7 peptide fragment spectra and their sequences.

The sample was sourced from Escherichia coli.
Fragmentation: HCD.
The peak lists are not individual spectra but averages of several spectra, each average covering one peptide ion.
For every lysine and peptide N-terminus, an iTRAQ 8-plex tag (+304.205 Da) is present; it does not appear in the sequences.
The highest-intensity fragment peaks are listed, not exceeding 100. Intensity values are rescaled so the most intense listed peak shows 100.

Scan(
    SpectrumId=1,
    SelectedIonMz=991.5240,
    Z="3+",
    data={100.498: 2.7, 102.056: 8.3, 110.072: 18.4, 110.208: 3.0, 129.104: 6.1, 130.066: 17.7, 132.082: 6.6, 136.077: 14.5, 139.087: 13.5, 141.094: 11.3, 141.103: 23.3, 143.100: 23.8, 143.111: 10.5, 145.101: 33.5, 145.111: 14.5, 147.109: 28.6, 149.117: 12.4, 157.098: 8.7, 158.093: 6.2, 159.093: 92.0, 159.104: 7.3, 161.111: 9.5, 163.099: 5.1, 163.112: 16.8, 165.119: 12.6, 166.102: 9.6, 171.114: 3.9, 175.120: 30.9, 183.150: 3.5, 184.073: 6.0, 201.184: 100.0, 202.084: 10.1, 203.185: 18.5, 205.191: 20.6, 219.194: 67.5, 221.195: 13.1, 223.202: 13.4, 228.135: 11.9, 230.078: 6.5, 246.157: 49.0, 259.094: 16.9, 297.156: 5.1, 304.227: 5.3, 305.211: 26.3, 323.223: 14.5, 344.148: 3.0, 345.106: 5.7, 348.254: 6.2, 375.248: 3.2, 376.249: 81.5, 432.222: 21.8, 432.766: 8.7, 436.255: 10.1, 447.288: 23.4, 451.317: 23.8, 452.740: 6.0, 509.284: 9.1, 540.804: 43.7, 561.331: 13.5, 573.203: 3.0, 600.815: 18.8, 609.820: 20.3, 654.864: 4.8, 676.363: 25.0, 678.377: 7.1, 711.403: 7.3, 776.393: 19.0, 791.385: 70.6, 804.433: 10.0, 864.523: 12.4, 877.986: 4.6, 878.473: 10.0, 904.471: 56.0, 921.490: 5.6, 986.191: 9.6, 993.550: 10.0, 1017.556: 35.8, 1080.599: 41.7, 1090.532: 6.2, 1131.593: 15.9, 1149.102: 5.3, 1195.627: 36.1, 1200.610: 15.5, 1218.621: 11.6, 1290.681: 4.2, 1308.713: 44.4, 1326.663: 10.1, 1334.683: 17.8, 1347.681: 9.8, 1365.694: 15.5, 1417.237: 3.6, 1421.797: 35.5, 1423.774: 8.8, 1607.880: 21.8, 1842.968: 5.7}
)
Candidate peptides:
- AANDDLLNSFWLLDSEKGEAR (prob. 99%)
Backbone bonds with an ion: 18 of 20
Annotated peaks: 159.093 immonium W; 376.249 b(1)+; 791.385 b(5)+; 904.471 b(6)+; 246.157 y(2)+; 1308.713 y(9)+; 540.804 y(7)++; 1080.599 y(7)+; 1195.627 y(8)+; 1017.556 b(7)+; 1421.797 y(10)+; 175.120 y(1)+; 305.211 intact tag; 676.363 b(4)+; 447.288 b(2)+; 432.222 y(4)+; 1607.880 y(11)+; 1131.593 b(8)+; 1365.694 b(10)+; 1200.610 b(9)-H2O+; 561.331 b(3)+; 864.523 y(5)+; 228.135 internal LN; 1218.621 b(9)+; 202.084 internal NS; 804.433 y(11)++; 1347.681 b(10)-H2O+; 432.766 y(5)++; 102.056 immonium E; 711.403 y(10)++; 230.078 internal ND; 158.093 y(1)-NH3+; 348.254 a(1)+; 184.073 internal NS-H2O; 345.106 internal NDD; 921.490 y(13)++; 1149.102 y(17)++; 654.864 y(9)++; 877.986 y(12)++; 344.148 internal DDL

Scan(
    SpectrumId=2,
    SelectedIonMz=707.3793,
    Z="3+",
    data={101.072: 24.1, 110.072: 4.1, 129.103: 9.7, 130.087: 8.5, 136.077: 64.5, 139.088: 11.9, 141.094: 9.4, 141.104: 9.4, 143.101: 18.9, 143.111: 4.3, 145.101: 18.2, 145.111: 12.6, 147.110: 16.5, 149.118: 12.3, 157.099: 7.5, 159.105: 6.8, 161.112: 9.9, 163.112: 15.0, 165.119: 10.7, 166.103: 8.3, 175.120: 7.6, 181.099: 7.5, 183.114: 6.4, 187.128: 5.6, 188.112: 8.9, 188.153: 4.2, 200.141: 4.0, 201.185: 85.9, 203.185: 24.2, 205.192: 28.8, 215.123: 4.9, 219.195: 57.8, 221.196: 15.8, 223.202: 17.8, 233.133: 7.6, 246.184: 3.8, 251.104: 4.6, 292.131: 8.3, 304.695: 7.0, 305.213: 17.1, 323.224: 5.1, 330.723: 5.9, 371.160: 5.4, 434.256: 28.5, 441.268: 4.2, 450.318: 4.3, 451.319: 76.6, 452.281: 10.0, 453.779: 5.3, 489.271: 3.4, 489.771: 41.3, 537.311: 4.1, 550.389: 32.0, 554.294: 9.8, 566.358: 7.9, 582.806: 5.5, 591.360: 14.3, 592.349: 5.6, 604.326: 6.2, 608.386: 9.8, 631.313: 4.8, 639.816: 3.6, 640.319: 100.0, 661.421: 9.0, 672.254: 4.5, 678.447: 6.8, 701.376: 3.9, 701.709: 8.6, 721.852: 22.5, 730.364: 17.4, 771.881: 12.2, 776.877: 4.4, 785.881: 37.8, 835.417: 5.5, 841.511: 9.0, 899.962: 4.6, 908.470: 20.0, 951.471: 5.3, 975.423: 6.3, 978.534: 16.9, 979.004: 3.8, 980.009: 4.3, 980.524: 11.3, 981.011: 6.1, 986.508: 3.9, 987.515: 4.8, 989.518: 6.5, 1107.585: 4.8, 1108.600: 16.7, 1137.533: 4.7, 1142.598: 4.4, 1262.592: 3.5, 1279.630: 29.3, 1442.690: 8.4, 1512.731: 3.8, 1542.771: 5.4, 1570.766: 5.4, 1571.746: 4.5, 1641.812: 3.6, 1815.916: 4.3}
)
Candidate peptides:
- FRPGTDEGDYQVK (prob. 99%)
Backbone bonds with an ion: 9 of 12
Annotated peaks: 640.319 b(9)++; 451.319 y(1)+; 136.077 immonium Y; 489.771 b(6)++; 785.881 b(11)++; 550.389 y(2)+; 1279.630 b(9)+; 101.072 immonium Q; 721.852 b(10)++; 305.213 intact tag; 978.534 b(6)+; 591.360 b(2)-NH3+; 452.281 b(1)+; 608.386 b(2)+; 554.294 b(7)++; 841.511 y(4)+; 661.421 y(3)-NH3+; 701.709 precursor-NH3+++; 1442.690 b(10)+; 292.131 internal YQ; 304.695 b(2)++; 678.447 y(3)+; 582.806 b(8)++; 835.417 b(12)++; 1542.771 a(11)+; 371.160 internal PGTD; 1570.766 b(11)+; 631.313 b(9)-H2O++; 1107.585 b(7)+; 1571.746 b(11)+ isotope; 1142.598 y(7)+; 776.877 b(11)-H2O++; 701.376 precursor-H2O+++; 1262.592 b(9)-NH3+

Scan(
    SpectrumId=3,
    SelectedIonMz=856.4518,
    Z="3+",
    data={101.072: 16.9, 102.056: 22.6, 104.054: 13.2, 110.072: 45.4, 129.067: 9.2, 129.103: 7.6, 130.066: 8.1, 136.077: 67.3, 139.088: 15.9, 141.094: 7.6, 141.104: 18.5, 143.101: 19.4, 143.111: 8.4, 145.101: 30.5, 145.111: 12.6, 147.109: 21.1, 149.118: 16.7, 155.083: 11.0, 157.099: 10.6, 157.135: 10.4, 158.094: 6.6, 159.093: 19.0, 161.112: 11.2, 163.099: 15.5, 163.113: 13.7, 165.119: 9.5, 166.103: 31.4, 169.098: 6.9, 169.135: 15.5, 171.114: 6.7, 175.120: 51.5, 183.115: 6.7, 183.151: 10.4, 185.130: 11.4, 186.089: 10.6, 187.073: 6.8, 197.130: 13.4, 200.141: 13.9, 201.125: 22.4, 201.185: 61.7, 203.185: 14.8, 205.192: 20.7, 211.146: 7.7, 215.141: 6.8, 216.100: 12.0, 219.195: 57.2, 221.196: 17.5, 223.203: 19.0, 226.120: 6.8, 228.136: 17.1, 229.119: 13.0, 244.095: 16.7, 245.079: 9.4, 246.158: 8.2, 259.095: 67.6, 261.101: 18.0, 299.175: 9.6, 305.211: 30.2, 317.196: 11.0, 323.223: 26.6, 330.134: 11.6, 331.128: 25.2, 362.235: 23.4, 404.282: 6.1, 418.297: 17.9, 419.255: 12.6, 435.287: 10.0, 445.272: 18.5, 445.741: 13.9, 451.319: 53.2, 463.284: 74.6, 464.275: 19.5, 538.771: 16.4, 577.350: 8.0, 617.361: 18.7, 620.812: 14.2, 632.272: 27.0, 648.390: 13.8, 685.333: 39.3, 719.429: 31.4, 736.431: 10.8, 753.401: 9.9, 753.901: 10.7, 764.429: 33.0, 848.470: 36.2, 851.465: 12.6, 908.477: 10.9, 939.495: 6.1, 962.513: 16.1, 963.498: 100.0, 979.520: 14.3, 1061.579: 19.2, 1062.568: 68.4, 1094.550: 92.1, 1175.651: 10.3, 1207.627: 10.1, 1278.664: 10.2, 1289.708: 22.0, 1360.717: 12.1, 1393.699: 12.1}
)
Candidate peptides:
- GTPGFSGADLANLVN(deam)EAALFAAR (prob. 95%)
Backbone bonds with an ion: 20 of 22
Annotated peaks: 963.498 y(9)+; 1094.550 b(9)+; 463.284 b(2)+; 1062.568 y(10)+; 175.120 y(1)+; 848.470 y(8)+; 764.429 b(5)+; 719.429 y(7)+; 305.211 intact tag; 331.128 internal SGAD; 362.235 b(1)+; 102.056 immonium E; 1289.708 y(12)+; 617.361 b(4)+; 445.272 b(2)-H2O+; 244.095 internal GAD; 979.520 b(8)+; 648.390 y(6)+; 851.465 b(6)+; 1360.717 y(13)+; 216.100 internal SGA; 317.196 y(3)+; 908.477 b(7)+; 736.431 a(5)+; 1175.651 y(11)+; 1278.664 b(11)+; 1207.627 b(10)+; 435.287 a(2)+; 299.175 internal LAN; 246.158 y(2)+; 577.350 y(5)+; 158.094 y(1)-NH3+

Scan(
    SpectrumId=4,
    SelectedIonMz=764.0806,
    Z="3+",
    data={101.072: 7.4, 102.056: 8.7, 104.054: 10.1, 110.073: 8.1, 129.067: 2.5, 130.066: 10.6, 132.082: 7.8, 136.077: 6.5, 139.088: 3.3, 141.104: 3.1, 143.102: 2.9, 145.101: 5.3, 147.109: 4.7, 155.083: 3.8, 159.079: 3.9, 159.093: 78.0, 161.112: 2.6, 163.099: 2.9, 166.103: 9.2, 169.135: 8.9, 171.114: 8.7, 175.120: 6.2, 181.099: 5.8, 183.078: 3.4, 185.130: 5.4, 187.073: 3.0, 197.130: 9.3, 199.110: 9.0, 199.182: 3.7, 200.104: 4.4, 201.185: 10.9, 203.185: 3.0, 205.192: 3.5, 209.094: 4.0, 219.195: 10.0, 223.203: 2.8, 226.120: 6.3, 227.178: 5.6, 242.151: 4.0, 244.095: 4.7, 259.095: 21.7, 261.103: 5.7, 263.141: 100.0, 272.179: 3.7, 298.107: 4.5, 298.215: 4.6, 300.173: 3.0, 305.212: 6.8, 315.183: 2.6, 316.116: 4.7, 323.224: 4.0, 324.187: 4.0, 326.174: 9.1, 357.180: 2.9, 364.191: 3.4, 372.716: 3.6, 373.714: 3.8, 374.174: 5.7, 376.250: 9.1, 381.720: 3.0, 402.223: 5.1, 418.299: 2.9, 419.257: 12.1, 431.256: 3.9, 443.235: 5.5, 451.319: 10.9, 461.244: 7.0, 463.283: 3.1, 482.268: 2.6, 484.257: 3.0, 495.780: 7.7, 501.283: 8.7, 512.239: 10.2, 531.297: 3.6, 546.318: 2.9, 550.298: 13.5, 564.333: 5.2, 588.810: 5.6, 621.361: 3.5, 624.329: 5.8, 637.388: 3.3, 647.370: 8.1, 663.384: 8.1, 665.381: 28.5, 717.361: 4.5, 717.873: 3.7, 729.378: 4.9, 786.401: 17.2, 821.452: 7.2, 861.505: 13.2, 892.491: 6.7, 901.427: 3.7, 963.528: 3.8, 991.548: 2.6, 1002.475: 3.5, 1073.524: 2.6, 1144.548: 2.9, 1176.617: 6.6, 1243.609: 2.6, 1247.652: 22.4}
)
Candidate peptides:
- ASTTPVEADAWLIAVPTPF (prob. 99%)
Backbone bonds with an ion: 10 of 18
Annotated peaks: 263.141 y(2)+; 159.093 immonium W; 665.381 b(4)+; 1247.652 b(10)+; 861.505 b(6)+; 512.239 internal PVEAD; 326.174 internal PVE; 376.250 b(1)+; 102.056 immonium E; 647.370 b(4)-H2O+; 461.244 y(4)+; 305.212 intact tag; 1176.617 b(9)+; 443.235 y(4)-H2O+; 564.333 b(3)+; 316.116 internal EAD; 298.215 internal LIA; 298.107 internal EAD-H2O; 364.191 y(3)+; 637.388 a(4)+; 463.283 b(2)+; 546.318 b(3)-H2O+

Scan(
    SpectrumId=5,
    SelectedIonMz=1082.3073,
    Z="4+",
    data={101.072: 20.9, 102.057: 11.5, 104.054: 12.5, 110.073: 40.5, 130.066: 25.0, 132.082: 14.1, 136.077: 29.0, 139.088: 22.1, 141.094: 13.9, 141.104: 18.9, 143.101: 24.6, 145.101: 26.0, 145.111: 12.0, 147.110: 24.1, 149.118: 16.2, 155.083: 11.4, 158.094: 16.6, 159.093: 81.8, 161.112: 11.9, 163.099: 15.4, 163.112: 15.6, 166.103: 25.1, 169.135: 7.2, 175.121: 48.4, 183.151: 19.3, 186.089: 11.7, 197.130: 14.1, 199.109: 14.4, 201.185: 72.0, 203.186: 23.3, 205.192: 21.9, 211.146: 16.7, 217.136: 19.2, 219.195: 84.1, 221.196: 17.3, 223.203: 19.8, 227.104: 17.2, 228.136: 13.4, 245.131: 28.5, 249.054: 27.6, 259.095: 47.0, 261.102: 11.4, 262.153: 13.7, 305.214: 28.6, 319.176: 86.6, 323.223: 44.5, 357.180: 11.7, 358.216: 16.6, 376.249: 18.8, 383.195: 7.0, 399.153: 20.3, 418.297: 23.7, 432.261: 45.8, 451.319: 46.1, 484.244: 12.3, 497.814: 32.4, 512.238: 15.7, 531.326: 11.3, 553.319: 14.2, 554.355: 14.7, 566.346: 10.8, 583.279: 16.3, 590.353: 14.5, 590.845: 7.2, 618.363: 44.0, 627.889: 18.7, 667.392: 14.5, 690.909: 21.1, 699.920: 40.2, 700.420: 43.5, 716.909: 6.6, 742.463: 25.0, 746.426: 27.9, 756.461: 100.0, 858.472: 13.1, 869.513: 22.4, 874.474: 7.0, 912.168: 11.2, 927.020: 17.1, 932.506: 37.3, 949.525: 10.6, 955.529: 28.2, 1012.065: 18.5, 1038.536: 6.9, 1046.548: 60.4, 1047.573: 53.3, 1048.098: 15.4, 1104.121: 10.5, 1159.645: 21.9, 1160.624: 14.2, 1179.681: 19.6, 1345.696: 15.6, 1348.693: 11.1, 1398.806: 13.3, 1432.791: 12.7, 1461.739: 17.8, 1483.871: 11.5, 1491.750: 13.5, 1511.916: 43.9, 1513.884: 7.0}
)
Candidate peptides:
- AKGEIFSGLPEN(deam)GIAIMNADNNDWLNWQSVIGSR (prob. 99%)
Backbone bonds with an ion: 23 of 33
Annotated peaks: 756.461 b(9)++; 319.176 y(3)+; 159.093 immonium W; 1046.548 y(9)+; 1047.573 b(15)++; 175.121 y(1)+; 432.261 y(4)+; 618.363 y(6)+; 1511.916 b(9)+; 700.420 b(8)++ isotope; 699.920 b(8)++; 932.506 y(8)+; 497.814 b(4)++; 305.214 intact tag; 245.131 y(2)-NH3+; 955.529 b(13)++; 746.426 y(7)+; 869.513 b(11)++; 1159.645 y(10)+; 690.909 b(8)-H2O++; 101.072 immonium Q; 399.153 internal PEN(deam)G; 183.151 internal LP-CO; 376.249 b(1)+; 627.889 b(6)++; 1012.065 b(14)++; 227.104 internal PE; 927.020 b(12)++; 211.146 internal LP; 158.094 y(1)-NH3+; 583.279 internal PEN(deam)GIA; 512.238 internal PEN(deam)GI; 1345.696 y(11)+; 554.355 b(5)++; 199.109 internal PE-CO; 1160.624 b(17)-H2O++; 262.153 y(2)+; 228.136 internal LN; 1398.806 b(8)+; 104.054 immonium M; 357.180 internal N(deam)GIA; 186.089 internal NA; 102.057 immonium E; 531.326 y(5)+; 1104.121 b(16)++

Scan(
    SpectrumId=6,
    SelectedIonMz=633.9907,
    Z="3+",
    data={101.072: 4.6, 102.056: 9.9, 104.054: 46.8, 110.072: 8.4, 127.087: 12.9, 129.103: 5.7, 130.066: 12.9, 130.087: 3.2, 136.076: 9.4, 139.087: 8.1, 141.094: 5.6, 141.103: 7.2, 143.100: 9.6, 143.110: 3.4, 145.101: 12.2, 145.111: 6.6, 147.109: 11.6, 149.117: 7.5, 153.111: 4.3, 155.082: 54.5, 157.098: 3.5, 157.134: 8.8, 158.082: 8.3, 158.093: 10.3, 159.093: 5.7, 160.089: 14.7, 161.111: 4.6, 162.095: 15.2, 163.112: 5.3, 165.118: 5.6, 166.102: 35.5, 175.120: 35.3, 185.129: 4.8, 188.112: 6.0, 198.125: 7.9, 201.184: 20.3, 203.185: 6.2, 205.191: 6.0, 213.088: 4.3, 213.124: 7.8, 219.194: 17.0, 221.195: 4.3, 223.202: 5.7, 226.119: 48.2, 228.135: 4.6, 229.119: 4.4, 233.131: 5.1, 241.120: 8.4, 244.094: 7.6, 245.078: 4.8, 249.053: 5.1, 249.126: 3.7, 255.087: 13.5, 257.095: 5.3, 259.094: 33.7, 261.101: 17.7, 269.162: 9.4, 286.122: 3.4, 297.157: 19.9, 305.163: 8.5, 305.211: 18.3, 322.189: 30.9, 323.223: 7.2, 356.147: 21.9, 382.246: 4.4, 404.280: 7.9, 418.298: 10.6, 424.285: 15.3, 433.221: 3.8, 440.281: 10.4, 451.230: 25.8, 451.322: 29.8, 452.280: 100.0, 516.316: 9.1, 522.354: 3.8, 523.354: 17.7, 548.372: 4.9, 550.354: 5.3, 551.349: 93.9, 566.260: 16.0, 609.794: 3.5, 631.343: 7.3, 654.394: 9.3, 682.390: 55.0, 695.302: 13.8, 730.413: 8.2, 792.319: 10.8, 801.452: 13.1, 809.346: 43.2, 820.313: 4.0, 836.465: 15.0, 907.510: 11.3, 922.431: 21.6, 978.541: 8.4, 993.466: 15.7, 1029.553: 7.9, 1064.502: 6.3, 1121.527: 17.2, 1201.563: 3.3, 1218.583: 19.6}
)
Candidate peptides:
- FVMPGAALNEDEFR (prob. 99%)
Backbone bonds with an ion: 13 of 13
Annotated peaks: 452.280 b(1)+; 551.349 b(2)+; 682.390 b(3)+; 155.082 internal PG; 226.119 y(3)++; 104.054 immonium M; 809.346 y(6)+; 175.120 y(1)+; 322.189 y(2)+; 451.230 y(3)+; 922.431 y(7)+; 297.157 internal PGAA; 1218.583 y(11)+; 305.211 intact tag; 523.354 a(2)+; 1121.527 y(10)+; 566.260 y(4)+; 993.466 y(8)+; 424.285 a(1)+; 836.465 b(5)+; 695.302 y(5)+; 127.087 internal PG-CO; 907.510 b(6)+; 792.319 y(6)-NH3+; 158.093 y(1)-NH3+; 102.056 immonium E; 654.394 a(3)+; 157.134 internal AL-CO; 305.163 y(2)-NH3+; 978.541 b(7)+; 244.094 internal NE; 1064.502 y(9)+; 185.129 internal AL; 245.078 internal ED; 228.135 internal LN; 433.221 y(3)-H2O+; 609.794 y(11)++; 286.122 internal MPG; 1201.563 y(11)-NH3+

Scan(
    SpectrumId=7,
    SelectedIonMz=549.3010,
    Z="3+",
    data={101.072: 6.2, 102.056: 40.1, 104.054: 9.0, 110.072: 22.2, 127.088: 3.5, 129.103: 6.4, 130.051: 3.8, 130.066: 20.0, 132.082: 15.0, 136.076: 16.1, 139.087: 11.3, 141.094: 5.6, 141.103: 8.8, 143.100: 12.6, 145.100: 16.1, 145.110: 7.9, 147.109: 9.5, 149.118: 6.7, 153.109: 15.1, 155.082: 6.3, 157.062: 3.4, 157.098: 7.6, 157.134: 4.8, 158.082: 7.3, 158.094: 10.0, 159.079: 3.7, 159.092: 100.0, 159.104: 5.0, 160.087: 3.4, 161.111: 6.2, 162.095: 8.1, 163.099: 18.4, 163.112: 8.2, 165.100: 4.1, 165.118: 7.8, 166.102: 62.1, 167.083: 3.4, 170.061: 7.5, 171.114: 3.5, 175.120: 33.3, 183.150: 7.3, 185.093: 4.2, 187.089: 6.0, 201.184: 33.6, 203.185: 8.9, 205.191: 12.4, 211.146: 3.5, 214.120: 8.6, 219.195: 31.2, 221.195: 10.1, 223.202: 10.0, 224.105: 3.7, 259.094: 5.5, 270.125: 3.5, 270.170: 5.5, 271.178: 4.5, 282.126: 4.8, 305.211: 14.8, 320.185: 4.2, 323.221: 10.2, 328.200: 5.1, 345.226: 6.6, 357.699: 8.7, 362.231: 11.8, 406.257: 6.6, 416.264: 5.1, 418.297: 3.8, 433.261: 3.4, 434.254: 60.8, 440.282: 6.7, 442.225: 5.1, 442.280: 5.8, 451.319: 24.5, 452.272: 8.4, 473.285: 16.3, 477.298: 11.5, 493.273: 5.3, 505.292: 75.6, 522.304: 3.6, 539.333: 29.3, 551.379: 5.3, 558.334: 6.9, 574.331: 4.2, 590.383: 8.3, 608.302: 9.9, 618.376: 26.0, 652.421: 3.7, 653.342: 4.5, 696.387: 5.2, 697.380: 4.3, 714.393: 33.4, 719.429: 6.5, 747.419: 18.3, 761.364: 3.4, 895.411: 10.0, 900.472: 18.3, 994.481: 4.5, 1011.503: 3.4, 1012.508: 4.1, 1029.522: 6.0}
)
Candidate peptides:
- GMN(deam)TEGVLPGPLR (prob. 90%)
Backbone bonds with an ion: 8 of 12
Annotated peaks: 102.056 immonium E; 175.120 y(1)+; 539.333 y(5)+; 305.211 intact tag; 362.231 b(1)+; 895.411 b(6)+; 158.094 y(1)-NH3+; 608.302 b(3)+; 104.054 immonium M; 442.280 y(4)+; 270.170 y(5)++; 493.273 b(2)+; 271.178 y(2)-NH3+; 994.481 b(7)+; 652.421 y(6)+; 522.304 y(5)-NH3+